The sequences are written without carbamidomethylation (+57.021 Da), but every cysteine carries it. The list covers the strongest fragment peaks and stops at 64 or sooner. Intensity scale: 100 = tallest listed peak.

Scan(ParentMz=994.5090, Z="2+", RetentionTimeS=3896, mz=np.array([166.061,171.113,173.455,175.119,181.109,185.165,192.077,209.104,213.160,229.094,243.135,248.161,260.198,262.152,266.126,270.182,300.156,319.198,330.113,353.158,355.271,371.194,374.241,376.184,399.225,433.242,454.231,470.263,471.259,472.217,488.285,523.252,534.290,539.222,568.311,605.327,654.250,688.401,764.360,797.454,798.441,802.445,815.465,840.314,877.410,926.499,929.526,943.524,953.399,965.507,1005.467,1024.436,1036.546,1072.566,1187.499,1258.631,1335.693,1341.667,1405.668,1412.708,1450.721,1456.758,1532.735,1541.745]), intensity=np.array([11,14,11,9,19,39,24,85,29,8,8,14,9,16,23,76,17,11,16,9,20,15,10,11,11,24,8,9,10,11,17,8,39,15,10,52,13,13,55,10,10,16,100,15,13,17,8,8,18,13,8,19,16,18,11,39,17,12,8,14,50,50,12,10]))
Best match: IVGIEAM[+15.9949]GEEQPIATNATK
How sure: 0.99
Next best: none in contention
Modifications: oxidation on M7
Monoisotopic mass: 1986.9932 Da
Intensity explained: 44%
Bond coverage: 12 of 18
Fragment assignments: a2 185.165 | b2 213.160 | y2 248.161 | b3 270.182 | internal GIE 300.156 | y3 319.198 | internal GIEA 371.194 | internal VGIE 399.225 | y4 433.242 | y5 534.290 | internal PIATNA 568.311 | y6 605.327 | y8-18 797.454 | y8-17 798.441 | y8 815.465 | y9-17 926.499 | y9 943.524 | y10 1072.566 | y12 1258.631 | y13-64 1341.667 | y13 1405.668 | y14-64 1412.708 | y15-64 1541.745

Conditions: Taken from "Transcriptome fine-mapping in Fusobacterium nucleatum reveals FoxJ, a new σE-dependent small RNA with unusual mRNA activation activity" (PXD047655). Species of origin: Fusobacterium nucleatum subsp. nucleatum ATCC 23726. Experimental condition: strain: ATCC 23726; material: cells; genome: NZ_CP028109.1. Digestion was done with trypsin. MS2 spectra: HCD, acquired on Orbitrap Fusion.